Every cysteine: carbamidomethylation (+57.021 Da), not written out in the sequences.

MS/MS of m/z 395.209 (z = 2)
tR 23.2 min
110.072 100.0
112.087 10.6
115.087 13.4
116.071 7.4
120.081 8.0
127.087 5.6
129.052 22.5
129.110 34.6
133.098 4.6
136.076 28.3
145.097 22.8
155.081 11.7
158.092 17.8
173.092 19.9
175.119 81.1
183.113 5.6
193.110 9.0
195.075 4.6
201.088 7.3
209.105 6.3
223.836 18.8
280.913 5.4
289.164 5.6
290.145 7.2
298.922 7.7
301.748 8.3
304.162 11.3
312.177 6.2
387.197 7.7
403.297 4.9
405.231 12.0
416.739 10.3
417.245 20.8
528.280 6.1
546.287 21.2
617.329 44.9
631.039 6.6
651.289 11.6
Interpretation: ATAELER
How sure: 98%
Modifications: none; Elemental formula: C32H56N10O13; Monoisotopic mass: 788.4028 Da; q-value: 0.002; Source protein: Pleckstrin homology domain-containing family A member 5 (PLEKHA5, Q9HAU0); Position in protein: 711-717; Taxon: Homo sapiens; Residues the ladder does not order: A1-T2
Identified fragments: 112.087 [imm(R-NH3)], 145.097 [a2], 155.081 [b2-H2O], 158.092 [y1-NH3], 173.092 [b2], 175.119 [y1], 201.088 [int AE], 304.162 [y2], 417.245 [y3], 528.280 [y4-H2O], 546.287 [y4], 617.329 [y5]

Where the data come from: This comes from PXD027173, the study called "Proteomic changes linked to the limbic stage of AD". Sample origin: Homo sapiens. Sample conditions: material: brain tissue, entorhinal cortex; clinical group: Alzheimer's disease (Braak stage III-IV); extract: NAS-d3 chemical acetylation, unenriched peptides (global proteome and acetylome). The protease here was trypsin. MS2 spectra: HCD, acquired on Q Exactive HF.